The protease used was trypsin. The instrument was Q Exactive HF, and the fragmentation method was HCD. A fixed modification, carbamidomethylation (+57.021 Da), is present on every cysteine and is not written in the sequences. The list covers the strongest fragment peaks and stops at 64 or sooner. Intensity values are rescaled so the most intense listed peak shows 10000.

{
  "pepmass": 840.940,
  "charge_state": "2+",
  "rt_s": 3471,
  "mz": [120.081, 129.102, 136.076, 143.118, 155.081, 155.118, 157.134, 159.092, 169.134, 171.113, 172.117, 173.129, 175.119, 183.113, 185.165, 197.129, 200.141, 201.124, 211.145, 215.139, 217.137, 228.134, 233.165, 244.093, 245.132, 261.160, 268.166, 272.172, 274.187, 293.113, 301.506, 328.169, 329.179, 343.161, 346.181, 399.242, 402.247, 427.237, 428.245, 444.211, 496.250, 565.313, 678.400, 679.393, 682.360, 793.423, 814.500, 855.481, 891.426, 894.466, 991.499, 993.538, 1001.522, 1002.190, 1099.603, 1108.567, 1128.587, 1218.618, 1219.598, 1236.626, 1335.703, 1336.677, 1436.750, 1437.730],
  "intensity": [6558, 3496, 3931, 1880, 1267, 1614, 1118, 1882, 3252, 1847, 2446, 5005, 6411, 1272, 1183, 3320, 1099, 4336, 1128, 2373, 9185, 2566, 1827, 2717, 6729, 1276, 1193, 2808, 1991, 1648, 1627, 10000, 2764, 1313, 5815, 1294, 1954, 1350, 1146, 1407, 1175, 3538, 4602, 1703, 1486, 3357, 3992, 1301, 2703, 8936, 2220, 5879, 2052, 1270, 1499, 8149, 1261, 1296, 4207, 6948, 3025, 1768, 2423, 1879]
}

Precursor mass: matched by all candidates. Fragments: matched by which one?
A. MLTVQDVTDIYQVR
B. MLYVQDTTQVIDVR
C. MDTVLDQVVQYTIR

Answer: A

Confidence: 99%
Explained peaks:
mz,ion
136.076,imm(Y)
173.129,internal TV-CO
175.119,y(1)
183.113,internal TV-H2O
197.129,internal LT-H2O
200.141,internal VQ-CO
201.124,internal TV
215.139,internal LT
217.137,a(2)
228.134,internal VQ
244.093,internal QD
245.132,b(2)
274.187,y(2)
328.169,b(3)-H2O
343.161,internal VQD
346.181,b(3)
402.247,y(3)
427.237,b(4)-H2O
444.211,internal TVQD
565.313,y(4)
678.400,y(5)
793.423,y(6)
894.466,y(7)
993.538,y(8)
1108.567,y(9)
1218.618,y(10)-H2O
1219.598,y(10)-NH3
1236.626,y(10)
1335.703,y(11)
1436.750,y(12)